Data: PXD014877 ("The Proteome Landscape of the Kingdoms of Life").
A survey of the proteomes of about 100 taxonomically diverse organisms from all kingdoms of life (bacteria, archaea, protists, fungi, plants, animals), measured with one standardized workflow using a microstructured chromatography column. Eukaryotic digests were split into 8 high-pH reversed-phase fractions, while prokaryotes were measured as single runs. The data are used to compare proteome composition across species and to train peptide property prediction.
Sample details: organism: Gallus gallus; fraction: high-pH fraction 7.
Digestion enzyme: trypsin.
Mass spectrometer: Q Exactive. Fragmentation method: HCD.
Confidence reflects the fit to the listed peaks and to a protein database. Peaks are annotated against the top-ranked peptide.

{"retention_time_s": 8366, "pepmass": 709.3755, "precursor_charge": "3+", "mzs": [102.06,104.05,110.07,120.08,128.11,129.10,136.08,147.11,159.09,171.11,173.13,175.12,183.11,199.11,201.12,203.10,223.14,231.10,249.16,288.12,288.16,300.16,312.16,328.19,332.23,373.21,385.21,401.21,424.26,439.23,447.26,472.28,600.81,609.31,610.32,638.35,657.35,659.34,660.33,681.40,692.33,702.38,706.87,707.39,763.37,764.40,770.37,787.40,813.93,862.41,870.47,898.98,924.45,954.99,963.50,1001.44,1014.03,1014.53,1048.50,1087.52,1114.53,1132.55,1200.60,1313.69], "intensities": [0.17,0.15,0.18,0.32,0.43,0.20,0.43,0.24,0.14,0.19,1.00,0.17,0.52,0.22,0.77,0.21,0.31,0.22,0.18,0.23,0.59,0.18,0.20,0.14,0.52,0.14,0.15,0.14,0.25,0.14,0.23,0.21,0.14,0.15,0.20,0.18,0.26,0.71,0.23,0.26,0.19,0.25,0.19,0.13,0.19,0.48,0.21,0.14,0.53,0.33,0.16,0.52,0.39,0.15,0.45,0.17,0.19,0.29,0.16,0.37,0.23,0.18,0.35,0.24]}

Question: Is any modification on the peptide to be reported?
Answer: Yes. Present: carbamidomethylation on K17.

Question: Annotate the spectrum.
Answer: 147.11 -> y1 +K, 332.23 -> y2 +K(cam), 447.26 -> y3 +D, 659.34 -> y5 +PD, 787.40 -> y6 +Q, 924.45 -> y7 +H, 1087.52 -> y8 +Y, 1200.60 -> y9 +L, 600.81 -> y9 2+, 1313.69 -> y10 +I, 657.35 -> y10 2+, 706.87 -> y11 2+ +V, 764.40 -> y12 2+ +D, 813.93 -> y13 2+ +V, 870.47 -> y14 2+ +L, 898.98 -> y15 2+ +G, 963.50 -> y16 2+ +E, 1014.03 -> y17 2+ +T, 201.12 -> b2 +VT, 129.10 -> y1-H2O, 770.37 -> y6-NH3, 954.99 -> y16-NH3 2+, 183.11 -> b2-H2O, 312.16 -> b3-H2O, 173.13 -> a2, 171.11 -> int GL, 203.10 -> int TE-CO, 231.10 -> int TE, 288.12 -> int TEG, 300.16 -> int EGL, 328.19 -> int LVD, 385.21 -> int GLVD, 401.21 -> int TEGL, 102.06 -> imm. E, 110.07 -> imm. H, 136.08 -> imm. Y, 1014.53 -> y17 2+ isotope

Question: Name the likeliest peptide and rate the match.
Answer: VTEGLVDVILYHQPDDK(cam)K [0.90]

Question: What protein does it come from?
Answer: Heterogeneous nuclear ribonucleoprotein R (HNRNPR, O43390, Homo sapiens), residues 269 to 286 (not unique: other genes encoding it, 8).

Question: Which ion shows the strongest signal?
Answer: The peak at m/z 173.13 is the ion a2, which here means the first 2 residues (VT), charge 1+, minus CO.